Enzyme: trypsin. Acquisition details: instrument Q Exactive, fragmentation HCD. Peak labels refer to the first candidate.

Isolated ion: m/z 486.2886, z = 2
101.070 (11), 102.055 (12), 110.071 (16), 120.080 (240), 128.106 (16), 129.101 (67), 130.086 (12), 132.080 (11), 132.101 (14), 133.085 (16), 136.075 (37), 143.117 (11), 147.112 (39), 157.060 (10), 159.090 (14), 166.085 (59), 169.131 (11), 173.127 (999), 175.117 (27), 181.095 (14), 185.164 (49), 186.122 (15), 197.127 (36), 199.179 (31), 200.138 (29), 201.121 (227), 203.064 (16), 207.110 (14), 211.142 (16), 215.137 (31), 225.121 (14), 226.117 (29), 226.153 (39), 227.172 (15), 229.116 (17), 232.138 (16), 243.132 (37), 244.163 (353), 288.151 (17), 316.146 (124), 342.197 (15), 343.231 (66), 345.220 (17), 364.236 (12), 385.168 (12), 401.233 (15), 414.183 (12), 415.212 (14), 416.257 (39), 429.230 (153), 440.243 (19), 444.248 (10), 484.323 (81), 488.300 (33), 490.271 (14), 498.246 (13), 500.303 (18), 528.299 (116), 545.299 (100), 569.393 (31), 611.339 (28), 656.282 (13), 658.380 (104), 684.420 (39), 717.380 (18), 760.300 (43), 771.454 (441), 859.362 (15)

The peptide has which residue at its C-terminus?
It is lysine (K).

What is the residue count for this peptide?
Peptide length = 9 residues.

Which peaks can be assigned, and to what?
147.11 y1, 244.16 y2, 343.23 y3, 569.39 y5, 684.42 y6, 771.45 y7, 201.12 b2, 288.15 b3, 129.10 y1-H2O, 130.09 y1-NH3, 226.15 y2-H2O, 385.17 b4-H2O, 498.25 b5-H2O, 611.34 b6-H2O, 173.13 a2, 169.13 int(VP-CO), 197.13 int(VP), 199.18 int(LL-CO), 203.06 int(SD), 227.17 int(LL), 229.12 int(DL), 316.15 int(ISD), 342.20 int(DLL), 429.23 int(ISDL)

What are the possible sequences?
SISDLLVPK
Confidence: very high

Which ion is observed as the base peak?
What appears at m/z 173.127 is a2, namely the first 2 residues (SI), charge 1+, minus CO.